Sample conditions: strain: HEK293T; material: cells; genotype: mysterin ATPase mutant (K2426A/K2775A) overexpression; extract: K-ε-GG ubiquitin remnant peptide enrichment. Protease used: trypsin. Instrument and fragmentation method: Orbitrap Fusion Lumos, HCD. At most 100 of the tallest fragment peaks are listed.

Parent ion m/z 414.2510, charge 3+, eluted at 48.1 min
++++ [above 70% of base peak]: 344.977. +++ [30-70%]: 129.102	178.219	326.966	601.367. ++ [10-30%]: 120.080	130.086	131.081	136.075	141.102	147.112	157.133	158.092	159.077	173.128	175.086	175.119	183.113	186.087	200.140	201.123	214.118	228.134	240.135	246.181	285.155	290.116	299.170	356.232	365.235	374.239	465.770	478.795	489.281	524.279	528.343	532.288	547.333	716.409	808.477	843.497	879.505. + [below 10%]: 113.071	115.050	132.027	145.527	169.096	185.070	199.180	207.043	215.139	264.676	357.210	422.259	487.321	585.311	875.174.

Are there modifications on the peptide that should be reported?
Yes. Modification(s): a diglycine remnant of ubiquitin on K5.

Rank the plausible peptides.
VNALK[+114.0429]NLQVK (prob. 0.99)

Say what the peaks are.
129.102: y1-H2O | 130.086: y1-NH3 | 147.112: y1 | 214.118: b2 | 246.181: y2 | 285.155: b3 | 299.170: int NAL | 357.210: y3-NH3 | 374.239: y3 | 422.259: y6^2 | 478.795: y7^2 | 487.321: y4 | 489.281: b8-H2O^2 | 601.367: y5 | 843.497: y6

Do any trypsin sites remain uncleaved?
No missed sites.

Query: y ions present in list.
y1, y2, y3, y4, y5, y6 and y7.

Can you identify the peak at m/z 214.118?
You are looking at b2 at m/z 214.118, which corresponds to the first 2 residues (VN), charge 1+.

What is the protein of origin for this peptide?
Nucleosome assembly protein 1-like 1 (NAP1L1, P55209), residues 78 to 87.